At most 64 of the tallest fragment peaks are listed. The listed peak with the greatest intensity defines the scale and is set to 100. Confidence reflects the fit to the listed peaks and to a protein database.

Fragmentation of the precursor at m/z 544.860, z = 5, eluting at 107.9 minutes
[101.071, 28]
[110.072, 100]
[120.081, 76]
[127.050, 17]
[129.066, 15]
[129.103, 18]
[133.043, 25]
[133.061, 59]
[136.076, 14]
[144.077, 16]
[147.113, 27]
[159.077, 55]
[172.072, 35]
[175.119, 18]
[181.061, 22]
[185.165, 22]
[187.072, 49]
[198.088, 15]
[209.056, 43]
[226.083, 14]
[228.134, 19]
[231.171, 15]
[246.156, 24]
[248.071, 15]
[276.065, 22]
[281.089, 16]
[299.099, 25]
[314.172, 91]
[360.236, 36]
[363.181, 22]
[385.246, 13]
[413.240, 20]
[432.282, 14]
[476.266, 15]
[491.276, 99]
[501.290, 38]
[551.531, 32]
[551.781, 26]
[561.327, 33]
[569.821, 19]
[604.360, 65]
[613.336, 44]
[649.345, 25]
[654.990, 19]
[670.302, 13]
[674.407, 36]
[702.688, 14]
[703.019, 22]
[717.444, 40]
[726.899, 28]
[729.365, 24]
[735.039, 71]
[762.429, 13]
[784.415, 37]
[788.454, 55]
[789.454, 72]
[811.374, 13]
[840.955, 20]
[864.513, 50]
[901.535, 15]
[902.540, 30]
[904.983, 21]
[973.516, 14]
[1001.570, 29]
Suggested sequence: NGADC(cam)PC(cam)HQLDNLSHHFLIMGRK [firm]
Molecular formula: C114H178N38O34S3
Calculated monoisotopic mass: 2719.2530 Da
Matched intensity: 58%
Bonds covered: 17 of 22
Source protein: Secreted frizzled-related protein 1 (SFRP1, Q8N474)
Protein positions: 252-274
Measured neutral mass: 2719.264 Da
Fragment matches:
[101.071, 28] [imm. Q]
[110.072, 100] [imm. H]
[120.081, 76] [imm. F]
[127.050, 17] [unassigned]
[129.066, 15] [int GA]
[129.103, 18] [y1-H2O]
[133.043, 25] [imm. C(cam)]
[133.061, 59] [unassigned]
[136.076, 14] [unassigned]
[144.077, 16] [a2]
[147.113, 27] [y1]
[159.077, 55] [int AD-CO]
[172.072, 35] [b2]
[175.119, 18] [unassigned]
[181.061, 22] [unassigned]
[185.165, 22] [unassigned]
[187.072, 49] [int AD]
[198.088, 15] [unassigned]
[209.056, 43] [unassigned]
[226.083, 14] [b3-NH3]
[228.134, 19] [int NL]
[231.171, 15] [unassigned]
[246.156, 24] [unassigned]
[248.071, 15] [int DC(cam)-CO]
[276.065, 22] [int DC(cam)]
[281.089, 16] [unassigned]
[299.099, 25] [unassigned]
[314.172, 91] [unassigned]
[360.236, 36] [y3]
[363.181, 22] [unassigned]
[385.246, 13] [unassigned]
[413.240, 20] [unassigned]
[432.282, 14] [unassigned]
[476.266, 15] [unassigned]
[491.276, 99] [y4]
[501.290, 38] [y8^2+]
[551.531, 32] [unassigned]
[551.781, 26] [unassigned]
[561.327, 33] [unassigned]
[569.821, 19] [y9^2+]
[604.360, 65] [y5]
[613.336, 44] [y10^2+]
[649.345, 25] [y16^3+]
[654.990, 19] [unassigned]
[670.302, 13] [unassigned]
[674.407, 36] [unassigned]
[702.688, 14] [y17^3+]
[703.019, 22] [y17^3+ isotope]
[717.444, 40] [y6]
[726.899, 28] [y12^2+]
[729.365, 24] [unassigned]
[735.039, 71] [y18^3+]
[762.429, 13] [unassigned]
[784.415, 37] [y13^2+]
[788.454, 55] [unassigned]
[789.454, 72] [unassigned]
[811.374, 13] [unassigned]
[840.955, 20] [y14^2+]
[864.513, 50] [y7]
[901.535, 15] [unassigned]
[902.540, 30] [unassigned]
[904.983, 21] [y15^2+]
[973.516, 14] [y16^2+]
[1001.570, 29] [y8]

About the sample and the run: Derived from Homo sapiens. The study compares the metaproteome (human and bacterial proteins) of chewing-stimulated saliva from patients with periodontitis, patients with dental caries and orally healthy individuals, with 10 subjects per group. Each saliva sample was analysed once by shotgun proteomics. Recorded for this sample: material: stimulated saliva; extract: LysC and trypsin digest; method: nano-LC C18 reversed phase, Q Exactive HF, top12 DDA HCD. The digestion used trypsin. Fragmentation was done with HCD.